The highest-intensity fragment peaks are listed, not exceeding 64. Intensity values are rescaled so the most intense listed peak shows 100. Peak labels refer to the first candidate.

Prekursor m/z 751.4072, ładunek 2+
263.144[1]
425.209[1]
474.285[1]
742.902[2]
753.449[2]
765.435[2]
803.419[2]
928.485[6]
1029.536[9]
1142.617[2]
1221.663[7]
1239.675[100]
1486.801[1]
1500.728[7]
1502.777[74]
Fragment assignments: [(263.14, "b2"), (742.90, "precursor-17(2+)"), (765.44, "y5"), (928.49, "y6"), (1029.54, "y7"), (1142.62, "y8"), (1221.66, "y9-18"), (1239.68, "y9")]
Peptide call: YVPLTYNK(+86.04)VYR (very likely, 85%)
Formula: C72H108N16O19
Theoretical neutral mass: 1500.7977 Da
Precursor mass error: +1.5 ppm
Backbone bonds with an ion: 5 of 10
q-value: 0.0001
Organism: Mus musculus
Residues the ladder does not order: Y1-V2, N7-R11

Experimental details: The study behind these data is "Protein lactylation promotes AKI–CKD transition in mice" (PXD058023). This one is from Mus musculus. Recorded for this sample: material: kidney. Digest: trypsin. Instrument of acquisition: timsTOF Pro. Note that fragments of known charge are reported as if singly charged.